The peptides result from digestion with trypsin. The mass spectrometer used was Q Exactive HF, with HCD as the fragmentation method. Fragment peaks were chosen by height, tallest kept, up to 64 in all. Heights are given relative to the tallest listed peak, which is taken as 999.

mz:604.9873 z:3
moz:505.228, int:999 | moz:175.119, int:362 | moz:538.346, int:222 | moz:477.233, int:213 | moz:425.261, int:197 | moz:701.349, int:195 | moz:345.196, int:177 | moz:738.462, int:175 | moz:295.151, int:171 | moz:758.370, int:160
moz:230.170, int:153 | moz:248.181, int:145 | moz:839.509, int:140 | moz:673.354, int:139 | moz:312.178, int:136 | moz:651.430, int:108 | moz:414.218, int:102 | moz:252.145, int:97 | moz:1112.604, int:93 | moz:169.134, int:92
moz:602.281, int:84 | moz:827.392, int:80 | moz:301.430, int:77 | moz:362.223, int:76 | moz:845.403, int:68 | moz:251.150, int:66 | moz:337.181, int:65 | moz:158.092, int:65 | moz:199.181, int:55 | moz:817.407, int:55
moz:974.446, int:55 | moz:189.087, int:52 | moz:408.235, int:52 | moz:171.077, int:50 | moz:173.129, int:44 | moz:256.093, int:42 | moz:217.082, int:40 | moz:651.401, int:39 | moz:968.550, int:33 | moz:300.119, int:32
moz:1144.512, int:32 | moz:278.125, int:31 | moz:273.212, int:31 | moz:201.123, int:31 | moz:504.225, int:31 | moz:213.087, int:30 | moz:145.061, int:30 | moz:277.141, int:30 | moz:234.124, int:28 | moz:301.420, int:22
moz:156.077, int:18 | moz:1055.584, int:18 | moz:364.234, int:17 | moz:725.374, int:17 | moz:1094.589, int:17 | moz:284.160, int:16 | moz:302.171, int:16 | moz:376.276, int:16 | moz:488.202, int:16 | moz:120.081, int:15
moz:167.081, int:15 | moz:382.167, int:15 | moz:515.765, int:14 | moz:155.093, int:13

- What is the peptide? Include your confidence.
  [TMT6plex]-DC[Carbamidomethyl]PVGSETSLIIHR
Probability correct: 99%

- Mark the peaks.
  505.228 = b2, 175.119 = y1, 538.346 = y4, 477.233 = a2, 425.261 = y3, 701.349 = b4, 345.196 = b1, 738.462 = y6, 295.151 = y2-NH3, 758.370 = b5, 230.170 = cleaved tag, 839.509 = y7, 673.354 = a4, 312.178 = y2, 651.430 = y5, 1112.604 = y10, 602.281 = b3, 827.392 = b6-H2O, 845.403 = b6, 251.150 = internal IH, 158.092 = y1-NH3, 817.407 = a6, 974.446 = b7, 189.087 = internal TS, 408.235 = y3-NH3, 171.077 = internal TS-H2O, 173.129 = internal SL-CO, 217.082 = internal SE, 968.550 = y8, 1144.512 = b9-H2O, 201.123 = internal SL, 145.061 = internal GS, 1055.584 = y9, 364.234 = internal IIH, 1094.589 = y10-H2O, 284.160 = internal TSL-H2O, 302.171 = internal TSL

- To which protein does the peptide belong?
  Membrane-associated guanylate kinase, WW and PDZ domain-containing protein 2 (Magi2, Q9WVQ1), residues 667 to 680; number of other genes with the same peptide: 1.

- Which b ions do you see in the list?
  b1, b2, b3, b4, b5, b6 and b7.

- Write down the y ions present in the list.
  y1, y2, y3, y4, y5, y6, y7, y8, y9 and y10.

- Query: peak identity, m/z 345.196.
  m/z 345.196 corresponds to b1, i.e. the first residue (D), charge 1+.